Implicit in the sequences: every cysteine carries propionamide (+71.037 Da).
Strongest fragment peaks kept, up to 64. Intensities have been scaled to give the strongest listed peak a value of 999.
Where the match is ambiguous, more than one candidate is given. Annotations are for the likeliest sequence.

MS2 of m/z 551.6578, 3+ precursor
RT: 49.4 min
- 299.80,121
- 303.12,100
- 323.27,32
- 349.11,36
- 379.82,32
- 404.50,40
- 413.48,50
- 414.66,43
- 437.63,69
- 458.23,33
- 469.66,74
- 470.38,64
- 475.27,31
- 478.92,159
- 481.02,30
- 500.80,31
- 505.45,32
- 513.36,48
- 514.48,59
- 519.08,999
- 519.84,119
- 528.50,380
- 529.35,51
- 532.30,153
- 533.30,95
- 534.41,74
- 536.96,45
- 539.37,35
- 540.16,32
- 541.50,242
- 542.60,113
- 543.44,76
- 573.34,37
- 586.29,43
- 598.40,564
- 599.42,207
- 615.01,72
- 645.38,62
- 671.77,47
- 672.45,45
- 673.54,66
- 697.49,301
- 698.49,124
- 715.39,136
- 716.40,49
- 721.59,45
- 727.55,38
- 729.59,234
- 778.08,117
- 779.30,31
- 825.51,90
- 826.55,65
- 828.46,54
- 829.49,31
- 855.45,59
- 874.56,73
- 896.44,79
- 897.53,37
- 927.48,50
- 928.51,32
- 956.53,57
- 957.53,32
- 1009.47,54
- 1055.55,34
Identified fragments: y6 = 598.40; y6^2+ = 299.80; y7 = 697.49; y8 = 825.51; y14^2+ = 727.55; b6 = 586.29; b7 = 715.39; b8 = 828.46; b9 = 956.53; b9^2+ = 478.92; b10 = 1055.55; b10^2+ = 528.50; y6 13C = 599.42; y7 13C = 698.49; b7 13C = 716.40; b8 13C = 829.49; b9 13C = 957.53
Rank 1: KAGETVEIQVPAGILK 0.90
Modified residues: none
Chemical formula: C74H129N19O23
Precursor mass error: +0.4 ppm
Matched intensity: 37%
Cleavages seen: 6 of 15
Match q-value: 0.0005
Observed mass: 1651.952 Da
Residues the ladder does not order: K1-A2, G3-V6, P11-K16

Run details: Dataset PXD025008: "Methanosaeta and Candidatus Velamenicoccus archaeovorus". The proteins underwent trypsin digestion. Fragmentation was carried out by CID, with LTQ Orbitrap Velos as the instrument. Fragment masses are of low resolution, good to about 0.5 m/z.